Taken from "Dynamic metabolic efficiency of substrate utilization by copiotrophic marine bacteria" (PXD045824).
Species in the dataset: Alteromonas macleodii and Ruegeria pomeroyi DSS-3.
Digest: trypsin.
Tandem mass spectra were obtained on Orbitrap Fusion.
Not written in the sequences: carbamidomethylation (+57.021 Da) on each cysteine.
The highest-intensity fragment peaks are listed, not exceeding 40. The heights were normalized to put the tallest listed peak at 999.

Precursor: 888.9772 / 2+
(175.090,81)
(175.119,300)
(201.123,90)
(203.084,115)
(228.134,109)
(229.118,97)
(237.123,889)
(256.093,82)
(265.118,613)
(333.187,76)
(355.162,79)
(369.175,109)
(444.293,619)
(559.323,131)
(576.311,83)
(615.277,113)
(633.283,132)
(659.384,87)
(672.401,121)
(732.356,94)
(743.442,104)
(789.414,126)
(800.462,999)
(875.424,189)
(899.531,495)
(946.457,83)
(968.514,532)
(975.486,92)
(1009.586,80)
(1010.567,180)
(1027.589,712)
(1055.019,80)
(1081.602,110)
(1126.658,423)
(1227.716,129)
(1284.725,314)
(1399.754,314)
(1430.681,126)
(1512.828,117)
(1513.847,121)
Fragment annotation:
- y1, 175.119
- y4, 444.293
- y5, 559.323
- y6, 672.401
- y7, 743.442
- y8, 800.462
- y9, 899.531
- y10, 1027.589
- y11, 1126.658
- y12, 1227.716
- y13, 1284.725
- y14, 1399.754
- y15, 1512.828
- b2, 265.118
- y10-H2O, 1009.586
- y10-NH3, 1010.567
- b6-H2O, 633.283
- b7-H2O, 732.356
- a2, 237.123
- internal TV, 201.123
- internal VQ, 228.134
- internal LD, 229.118
Potential peptides:
- TYLDGTVQVGALDGVIR (99%)
Mods: none | Chemical formula: C78H129N21O26 | Calculated mass: 1775.9418 Da | Precursor error: -1.1 ppm | Bond coverage: 13 of 16 | From protein: Metallo-beta-lactamase family protein (SPO2760, Q5LPT9) | Protein's organism: Ruegeria pomeroyi | Observed mass: 1775.940 Da | Residues whose order the peaks leave open: T1-Y2, G14-I16